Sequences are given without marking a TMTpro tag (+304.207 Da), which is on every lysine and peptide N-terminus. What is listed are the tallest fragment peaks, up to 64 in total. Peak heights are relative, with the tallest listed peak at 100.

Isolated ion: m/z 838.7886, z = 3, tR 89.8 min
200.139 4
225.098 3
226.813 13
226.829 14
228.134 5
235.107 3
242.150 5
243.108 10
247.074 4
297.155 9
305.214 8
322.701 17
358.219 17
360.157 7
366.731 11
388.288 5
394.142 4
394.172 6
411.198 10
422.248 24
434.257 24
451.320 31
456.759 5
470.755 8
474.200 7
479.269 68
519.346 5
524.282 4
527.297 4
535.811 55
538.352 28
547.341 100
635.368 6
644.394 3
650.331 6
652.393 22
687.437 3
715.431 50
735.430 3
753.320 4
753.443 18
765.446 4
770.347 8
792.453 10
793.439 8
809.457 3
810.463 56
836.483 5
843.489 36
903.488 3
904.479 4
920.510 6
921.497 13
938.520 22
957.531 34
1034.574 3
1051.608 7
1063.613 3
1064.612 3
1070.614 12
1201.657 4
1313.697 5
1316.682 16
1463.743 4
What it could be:
#1 ELPAQNLMDFLQGTNSK (prob. 99%)
Molecular formula: C98[13C]14H182N24[15N]4O34S; Mass error: -0.2 ppm; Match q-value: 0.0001; Order not shown by the fragments: none
Labelled peaks: b2 = 547.34, y5 = 810.46, b4 = 715.43, b5 = 843.49, b6 = 957.53, y1 = 451.32, y2 = 538.35, b1 = 434.26, y3 = 652.39, y6 = 938.52, y4 = 753.44, b9 = 1316.68, y6-NH3 = 921.50, b7 = 1070.61, int. PAQN = 411.20, int. QN = 243.11, y5-H2O = 792.45, int. PAQ = 297.16, y5-NH3 = 793.44, intact tag = 305.21, int. LMD = 360.16, y7 = 1051.61, int. NLMD = 474.20, y3-NH3 = 635.37, y6-H2O = 920.51, a2 = 519.35, int. NL = 228.13, y9 = 1313.70, int. LQ = 242.15, int. MD = 247.07, int. NL-CO = 200.14, b8 = 1201.66, int. PAQNL = 524.28, b10 = 1463.74, int. MDF = 394.14, a4 = 687.44, y7-NH3 = 1034.57, b3 = 644.39, y4-H2O = 735.43

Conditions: The sample was taken from Bdellovibrio bacteriovorus HD100. Experimental condition: strain: HD100 and K-12 MG1655; material: cell pellet; genotype: wild type; medium: Ca/HEPES buffer. Proteins were digested with trypsin. Data were collected on Orbitrap Fusion Lumos.